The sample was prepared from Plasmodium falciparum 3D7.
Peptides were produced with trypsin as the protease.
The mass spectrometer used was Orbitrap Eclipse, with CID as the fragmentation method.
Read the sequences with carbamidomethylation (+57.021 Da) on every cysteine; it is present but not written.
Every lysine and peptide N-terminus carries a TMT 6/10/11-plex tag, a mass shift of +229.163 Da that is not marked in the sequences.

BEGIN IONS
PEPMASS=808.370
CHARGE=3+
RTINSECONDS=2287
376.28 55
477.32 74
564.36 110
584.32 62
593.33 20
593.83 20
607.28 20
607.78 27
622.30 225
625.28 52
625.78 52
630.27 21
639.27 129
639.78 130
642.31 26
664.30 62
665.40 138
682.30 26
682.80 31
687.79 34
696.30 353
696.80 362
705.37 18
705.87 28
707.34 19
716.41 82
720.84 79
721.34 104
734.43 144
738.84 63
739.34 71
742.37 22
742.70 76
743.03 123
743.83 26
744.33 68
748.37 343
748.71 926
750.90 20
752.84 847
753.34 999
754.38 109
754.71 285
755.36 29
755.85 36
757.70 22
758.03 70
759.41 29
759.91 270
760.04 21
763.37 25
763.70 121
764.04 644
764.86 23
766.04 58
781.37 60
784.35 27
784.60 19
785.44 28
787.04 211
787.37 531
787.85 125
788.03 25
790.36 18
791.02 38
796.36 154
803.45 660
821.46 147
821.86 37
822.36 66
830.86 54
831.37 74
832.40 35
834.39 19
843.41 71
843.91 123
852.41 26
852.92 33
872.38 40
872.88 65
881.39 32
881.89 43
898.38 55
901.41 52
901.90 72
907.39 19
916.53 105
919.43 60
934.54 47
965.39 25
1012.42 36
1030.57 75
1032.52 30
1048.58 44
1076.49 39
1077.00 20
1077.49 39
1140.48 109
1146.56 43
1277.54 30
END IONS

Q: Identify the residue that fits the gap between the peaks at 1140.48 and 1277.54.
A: Gap 137.06: histidine (H), residue mass 137.06.

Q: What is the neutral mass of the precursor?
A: (m/z − 1.00728) × 3 = 2422.088 Da.

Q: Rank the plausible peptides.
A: YNDM[+15.9949]ENQHNLSS[+79.9663]TSTK
Probability: 98%

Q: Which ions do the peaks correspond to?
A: 376.28 (y1), 477.32 (y2), 564.36 (y3), 593.33 (y9-H3PO4^2), 593.83 (y9-H3PO4^2+i), 622.30 (b3), 630.27 (b8-H2O^2), 639.27 (b8^2), 639.78 (b8^2+i), 642.31 (y9^2), 665.40 (y4), 687.79 (b9-NH3^2), 696.30 (b9^2), 696.80 (b9^2+i), 734.43 (y5-H3PO4), 743.83 (b10-H2O^2), 744.33 (b10-NH3^2), 752.84 (b10^2), 753.34 (b10^2+i), 763.37 (y11^2), 787.04 (p-CH4SO^3), 787.37 (p-CH4SO^3+i), 796.36 (b11^2), 821.46 (y6-H3PO4), 830.86 (b12-H3PO4^2), 831.37 (b12-H3PO4^2+i), 832.40 (y5), 834.39 (b5-CH4SO), 852.41 (y13-H3PO4^2), 852.92 (y13-H3PO4^2+i), 881.39 (b13-H3PO4^2), 881.89 (b13-H3PO4^2+i), 898.38 (b5), 901.41 (y13^2), 901.90 (y13^2+i), 919.43 (y6), 934.54 (y7-H3PO4), 965.39 (b14-NH3^2), 1012.42 (b6), 1032.52 (y7), 1048.58 (y8-H3PO4), 1076.49 (b7-CH4SO), 1077.49 (b7-CH4SO+i), 1140.48 (b7), 1146.56 (y8), 1277.54 (b8)

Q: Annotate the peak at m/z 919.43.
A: Assignment for m/z 919.43: y6, i.e. the last 6 residues (SSTSTK), charge 1+.

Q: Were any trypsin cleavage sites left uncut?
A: No, none.